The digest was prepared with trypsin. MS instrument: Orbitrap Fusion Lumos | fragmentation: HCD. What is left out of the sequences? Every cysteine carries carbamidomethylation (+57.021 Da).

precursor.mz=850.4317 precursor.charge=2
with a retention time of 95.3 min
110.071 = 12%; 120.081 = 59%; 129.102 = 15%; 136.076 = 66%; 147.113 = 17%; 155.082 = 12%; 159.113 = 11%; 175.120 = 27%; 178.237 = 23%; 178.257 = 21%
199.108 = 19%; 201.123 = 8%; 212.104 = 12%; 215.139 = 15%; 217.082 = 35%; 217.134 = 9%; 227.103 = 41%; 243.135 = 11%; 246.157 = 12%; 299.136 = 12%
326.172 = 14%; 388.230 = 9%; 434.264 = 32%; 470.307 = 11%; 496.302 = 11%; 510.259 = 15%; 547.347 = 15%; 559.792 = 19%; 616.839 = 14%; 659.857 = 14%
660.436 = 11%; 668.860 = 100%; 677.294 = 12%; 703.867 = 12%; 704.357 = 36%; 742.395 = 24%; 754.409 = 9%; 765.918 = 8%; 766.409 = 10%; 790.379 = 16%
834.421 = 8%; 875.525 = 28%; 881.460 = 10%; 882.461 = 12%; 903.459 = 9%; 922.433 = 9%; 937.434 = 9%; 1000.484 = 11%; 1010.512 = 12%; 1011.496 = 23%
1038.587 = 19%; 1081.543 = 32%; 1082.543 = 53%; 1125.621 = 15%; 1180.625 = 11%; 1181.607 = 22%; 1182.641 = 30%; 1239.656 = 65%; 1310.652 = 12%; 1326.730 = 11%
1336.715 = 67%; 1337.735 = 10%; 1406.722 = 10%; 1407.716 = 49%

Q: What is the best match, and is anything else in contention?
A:
- TDFPGGSYSQLISSIK | 99%

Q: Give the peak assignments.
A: 120.081 [imm(F)] | 129.102 [y1-H2O] | 136.076 [imm(Y)] | 147.113 [y1] | 155.082 [PG internal] | 201.123 [IS internal] | 212.104 [PGG internal] | 217.082 [b2] | 299.136 [PGGS internal] | 434.264 [y4] | 547.347 [y5] | 659.857 [y13-H2O++] | 660.436 [y6] | 668.860 [y13++] | 742.395 [y14++] | 875.525 [y8] | 1038.587 [y9] | 1125.621 [y10] | 1182.641 [y11] | 1239.656 [y12] | 1336.715 [y13]

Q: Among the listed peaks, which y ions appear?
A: y1, y4, y5, y6, y8, y9, y10, y11, y12, y13 and y14.

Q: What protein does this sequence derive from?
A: Beta-lactamase-like protein (Moth_1678, Q2RHV9), residues 159 to 174; number of other genes with the same peptide: 3.

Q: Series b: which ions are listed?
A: b2.

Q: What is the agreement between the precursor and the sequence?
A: Theoretical m/z 850.4305; mass error +1.4 ppm.